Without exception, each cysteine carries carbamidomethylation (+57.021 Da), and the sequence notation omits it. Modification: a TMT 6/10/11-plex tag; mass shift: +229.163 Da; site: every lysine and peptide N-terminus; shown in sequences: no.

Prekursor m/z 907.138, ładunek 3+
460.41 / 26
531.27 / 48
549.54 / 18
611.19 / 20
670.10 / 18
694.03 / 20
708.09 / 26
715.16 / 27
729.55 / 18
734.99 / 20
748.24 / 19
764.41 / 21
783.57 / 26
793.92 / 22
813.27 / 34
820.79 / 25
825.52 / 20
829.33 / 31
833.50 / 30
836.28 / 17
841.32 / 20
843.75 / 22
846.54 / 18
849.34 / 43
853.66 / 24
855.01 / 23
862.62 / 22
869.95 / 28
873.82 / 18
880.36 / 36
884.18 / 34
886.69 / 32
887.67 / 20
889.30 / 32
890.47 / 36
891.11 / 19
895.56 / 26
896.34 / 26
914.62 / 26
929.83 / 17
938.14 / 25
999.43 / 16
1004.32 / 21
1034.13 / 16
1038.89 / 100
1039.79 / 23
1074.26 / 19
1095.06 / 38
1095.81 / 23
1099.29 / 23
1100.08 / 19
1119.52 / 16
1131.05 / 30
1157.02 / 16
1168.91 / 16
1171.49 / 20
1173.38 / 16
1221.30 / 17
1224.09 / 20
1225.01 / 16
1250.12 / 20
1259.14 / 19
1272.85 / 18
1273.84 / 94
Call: VALAYVSAYGYTGEMAQAIAEGVR
Reliability: high, 90%
Other contenders: none
Matched intensity: 20%
Backbone bonds with an ion: 5 of 23
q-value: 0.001
Observed mass: 2718.392 Da
Assignments: 460.41 (y4), 531.27 (y5), 729.55 (b5-H2O), 825.52 (y8-H2O), 846.54 (b6), 914.62 (y9), 1038.89 (b18 2+), 1095.06 (b19 2+), 1131.05 (b20 2+)

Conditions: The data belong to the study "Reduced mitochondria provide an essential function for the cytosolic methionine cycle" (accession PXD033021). Biological source: Paratrimastix pyriformis. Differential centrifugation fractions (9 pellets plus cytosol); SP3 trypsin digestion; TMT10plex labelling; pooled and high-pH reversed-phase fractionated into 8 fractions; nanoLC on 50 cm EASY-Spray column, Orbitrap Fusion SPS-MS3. Recorded for this sample: material: cells; tmt channels: differential centrifugation subcellular fractions (LOPIT). The enzyme used for digestion was trypsin. Setup: Orbitrap Fusion, CID. Fragment masses are of low resolution, good to about 0.5 m/z.